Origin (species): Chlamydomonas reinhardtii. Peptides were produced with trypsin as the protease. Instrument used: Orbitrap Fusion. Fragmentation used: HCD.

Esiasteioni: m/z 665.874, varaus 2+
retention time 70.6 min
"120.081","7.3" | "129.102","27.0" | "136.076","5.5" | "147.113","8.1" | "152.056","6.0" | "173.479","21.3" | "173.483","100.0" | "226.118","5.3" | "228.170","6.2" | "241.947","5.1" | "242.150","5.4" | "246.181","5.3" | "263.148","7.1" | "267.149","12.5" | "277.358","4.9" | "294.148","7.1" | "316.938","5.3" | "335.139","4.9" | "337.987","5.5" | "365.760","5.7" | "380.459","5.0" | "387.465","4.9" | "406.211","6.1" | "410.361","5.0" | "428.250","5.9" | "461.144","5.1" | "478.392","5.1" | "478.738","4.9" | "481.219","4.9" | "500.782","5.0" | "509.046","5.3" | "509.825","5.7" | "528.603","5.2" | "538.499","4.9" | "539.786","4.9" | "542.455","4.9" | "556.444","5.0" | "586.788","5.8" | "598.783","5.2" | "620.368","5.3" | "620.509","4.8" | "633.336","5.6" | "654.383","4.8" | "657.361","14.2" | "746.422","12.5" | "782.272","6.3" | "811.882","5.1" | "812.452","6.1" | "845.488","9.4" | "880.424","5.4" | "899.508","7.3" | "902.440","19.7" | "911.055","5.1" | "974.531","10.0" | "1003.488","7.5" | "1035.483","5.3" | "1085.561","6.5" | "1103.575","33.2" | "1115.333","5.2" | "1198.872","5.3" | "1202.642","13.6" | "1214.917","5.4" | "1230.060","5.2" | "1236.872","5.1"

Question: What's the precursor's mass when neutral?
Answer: The value is 1329.733 Da, the product of (m/z − 1.00728) and 2.

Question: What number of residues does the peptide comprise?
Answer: The peptide is 11 residues long.

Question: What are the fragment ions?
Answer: y1 (147.113); y2 (246.181); y3 (406.211); y5 (633.336); y6 (746.422); y7 (845.488); y8 (974.531); y9 (1103.575); y10 (1202.642); b2 (228.170); b7 (812.452); b9 (1085.561); y1-18 (129.102); p-17^2 (657.361)

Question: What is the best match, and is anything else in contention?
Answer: KVEEVLNLC(+57.02)VK
Match confidence: confident

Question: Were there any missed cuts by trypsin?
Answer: It contains 1, located after K1.

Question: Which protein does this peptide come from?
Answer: phosphopyruvate hydratase (CHLRE_12g513200v5, A8JH98), residues 15 to 25.